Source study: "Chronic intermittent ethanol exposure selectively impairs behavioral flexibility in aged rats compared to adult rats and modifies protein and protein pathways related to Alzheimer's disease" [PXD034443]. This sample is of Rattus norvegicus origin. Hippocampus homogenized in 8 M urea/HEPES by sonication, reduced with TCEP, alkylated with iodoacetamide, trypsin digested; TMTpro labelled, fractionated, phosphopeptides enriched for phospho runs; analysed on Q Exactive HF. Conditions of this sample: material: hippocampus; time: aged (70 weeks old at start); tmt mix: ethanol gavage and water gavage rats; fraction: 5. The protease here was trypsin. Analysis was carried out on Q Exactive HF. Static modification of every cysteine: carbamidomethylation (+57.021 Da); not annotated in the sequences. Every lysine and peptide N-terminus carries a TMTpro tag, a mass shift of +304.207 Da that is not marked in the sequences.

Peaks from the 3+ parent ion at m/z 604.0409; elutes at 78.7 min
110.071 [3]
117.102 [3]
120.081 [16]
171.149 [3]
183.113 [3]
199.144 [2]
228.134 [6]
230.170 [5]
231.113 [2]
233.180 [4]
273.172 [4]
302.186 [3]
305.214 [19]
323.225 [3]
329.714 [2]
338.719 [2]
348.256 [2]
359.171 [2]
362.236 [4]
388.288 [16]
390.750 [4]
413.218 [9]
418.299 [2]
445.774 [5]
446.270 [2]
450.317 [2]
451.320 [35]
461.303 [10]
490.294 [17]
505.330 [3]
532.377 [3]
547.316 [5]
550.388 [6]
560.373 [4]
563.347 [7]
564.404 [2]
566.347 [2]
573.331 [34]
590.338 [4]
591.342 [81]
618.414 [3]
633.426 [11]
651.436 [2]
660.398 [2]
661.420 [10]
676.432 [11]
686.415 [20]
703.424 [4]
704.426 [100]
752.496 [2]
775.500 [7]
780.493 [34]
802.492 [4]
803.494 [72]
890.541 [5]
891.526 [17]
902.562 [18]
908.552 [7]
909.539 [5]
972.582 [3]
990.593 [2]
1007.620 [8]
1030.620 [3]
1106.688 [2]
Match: GQTLVVQFT(-18.01)VK [fairly high]
Monoisotopic mass: 1809.1009 Da | Mass error: -0.0 ppm | Explained intensity: 82% | From protein: Calreticulin (Calr, P18418) | Position in protein: 88-98 | Taxon: Rattus norvegicus | Observed mass: 1809.101 Da | Residues the ladder does not order: none
Explained peaks:
110.071 [3] "n/a"
117.102 [3] "n/a"
120.081 [16] "immonium F"
171.149 [3] "int(VV-CO)"
183.113 [3] "int(T(-18.01)V)"
199.144 [2] "int(VV)"
228.134 [6] "int(VQ)"
230.170 [5] "n/a"
231.113 [2] "int(FT(-18.01))"
233.180 [4] "n/a"
273.172 [4] "n/a"
302.186 [3] "n/a"
305.214 [19] "cleaved tag"
323.225 [3] "n/a"
329.714 [2] "n/a"
338.719 [2] "n/a"
348.256 [2] "n/a"
359.171 [2] "int(QFT(-18.01))"
362.236 [4] "b1"
388.288 [16] "n/a"
390.750 [4] "y4 2+"
413.218 [9] "n/a"
418.299 [2] "n/a"
445.774 [5] "y5-H2O 2+"
446.270 [2] "y5-NH3 2+"
450.317 [2] "n/a"
451.320 [35] "y1"
461.303 [10] "n/a"
490.294 [17] "b2"
505.330 [3] "n/a"
532.377 [3] "y2-H2O"
547.316 [5] "n/a"
550.388 [6] "y2"
560.373 [4] "n/a"
563.347 [7] "a3"
564.404 [2] "n/a"
566.347 [2] "n/a"
573.331 [34] "b3-H2O"
590.338 [4] "n/a"
591.342 [81] "b3"
618.414 [3] "n/a"
633.426 [11] "y3"
651.436 [2] "n/a"
660.398 [2] "n/a"
661.420 [10] "n/a"
676.432 [11] "a4"
686.415 [20] "b4-H2O"
703.424 [4] "n/a"
704.426 [100] "b4"
752.496 [2] "n/a"
775.500 [7] "a5"
780.493 [34] "y4"
802.492 [4] "n/a"
803.494 [72] "b5"
890.541 [5] "y5-H2O"
891.526 [17] "y5-NH3"
902.562 [18] "b6"
908.552 [7] "y5"
909.539 [5] "n/a"
972.582 [3] "n/a"
990.593 [2] "y6-NH3"
1007.620 [8] "y6"
1030.620 [3] "b7"
1106.688 [2] "y7"